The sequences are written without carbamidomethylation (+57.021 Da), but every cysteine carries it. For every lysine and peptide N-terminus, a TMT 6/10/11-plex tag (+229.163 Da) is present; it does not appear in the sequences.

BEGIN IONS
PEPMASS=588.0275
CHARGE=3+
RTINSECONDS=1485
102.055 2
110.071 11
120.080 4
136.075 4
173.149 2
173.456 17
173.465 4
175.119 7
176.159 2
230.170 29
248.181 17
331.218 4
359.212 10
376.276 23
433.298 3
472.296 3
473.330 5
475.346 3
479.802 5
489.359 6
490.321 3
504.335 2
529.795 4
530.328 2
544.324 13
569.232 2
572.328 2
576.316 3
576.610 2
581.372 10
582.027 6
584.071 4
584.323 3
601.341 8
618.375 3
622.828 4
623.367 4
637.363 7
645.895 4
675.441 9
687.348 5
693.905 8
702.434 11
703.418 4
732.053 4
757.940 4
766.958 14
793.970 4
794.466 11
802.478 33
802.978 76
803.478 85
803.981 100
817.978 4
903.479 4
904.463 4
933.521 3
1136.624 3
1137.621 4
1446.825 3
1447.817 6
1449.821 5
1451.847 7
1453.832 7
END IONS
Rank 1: EIEKEWLK (prob. 0.99)
PTMs: only the fixed ones; Chemical formula: C74[13C]12H139N14[15N]3O21; Calculated monoisotopic mass: 1761.0645 Da; Intensity explained: 24%; Bond coverage: 7 of 7; Protein: Coiled-coil domain-containing protein 146 (CCDC146, Q8IYE0); Location: 864-871; Residues the ladder does not order: none
Explained peaks:
mz,ion
102.055,imm. E
230.170,cleaved tag
331.218,a1
359.212,b1
376.276,y1
472.296,b2
479.802,b4^2
489.359,y2
544.324,b5^2
581.372,y5^2
582.027,prec-18^3
601.341,b3
637.363,b6^2
645.895,y6^2
675.441,y3
693.905,b7^2
702.434,y7^2

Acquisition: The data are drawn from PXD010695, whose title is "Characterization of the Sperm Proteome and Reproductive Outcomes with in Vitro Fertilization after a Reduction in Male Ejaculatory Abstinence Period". Species sampled: Homo sapiens. Experimental condition: material: sperm from semen; clinical group: normal. The digesting enzyme was trypsin. The instrument was Orbitrap Fusion, and the fragmentation method was HCD.